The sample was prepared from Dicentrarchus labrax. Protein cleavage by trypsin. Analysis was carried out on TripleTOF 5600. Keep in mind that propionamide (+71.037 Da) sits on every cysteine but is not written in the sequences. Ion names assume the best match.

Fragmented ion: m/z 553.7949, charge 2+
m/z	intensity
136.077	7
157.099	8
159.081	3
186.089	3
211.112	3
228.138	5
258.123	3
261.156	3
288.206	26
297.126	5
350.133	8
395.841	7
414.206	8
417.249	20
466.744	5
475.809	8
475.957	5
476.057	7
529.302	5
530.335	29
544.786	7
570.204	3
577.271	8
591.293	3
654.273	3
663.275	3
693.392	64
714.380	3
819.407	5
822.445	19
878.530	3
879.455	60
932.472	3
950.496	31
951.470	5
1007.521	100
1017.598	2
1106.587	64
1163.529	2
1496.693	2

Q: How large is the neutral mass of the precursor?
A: M = (m/z − 1.00728) × 2 = 1105.575 Da.

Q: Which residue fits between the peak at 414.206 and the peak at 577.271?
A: Subtraction gives 163.065, which matches the residue mass of tyrosine (Y) (163.063).

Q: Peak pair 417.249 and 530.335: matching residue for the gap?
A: They sit 113.086 apart, and that matches leucine or isoleucine (L/I) (residue mass 113.084).

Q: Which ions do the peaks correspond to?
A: y2 +LR 288.206, y3 +E 417.249, y4 +L 530.335, y5 +Y 693.392, y6 +E 822.445, y7 +G 879.455, y8 +A 950.496, y9 +G 1007.521, b2 +VG 157.099, b3 +A 228.138, b5 +GE 414.206, b6 +Y 577.271, b8 +LE 819.407, b9 +L 932.472, y8-H2O(2+) 466.744, precursor-H2O(2+) 544.786, int. GAG 186.089, immonium Y 136.077

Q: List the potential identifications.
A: VGAGEYLELR (prob. 99%)

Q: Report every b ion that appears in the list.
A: b2, b3, b5, b6, b8 and b9.

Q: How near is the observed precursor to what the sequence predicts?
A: The calculated m/z equals 553.7957; accordingly, the error equals -1.4 ppm.

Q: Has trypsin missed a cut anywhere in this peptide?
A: No missed cleavages.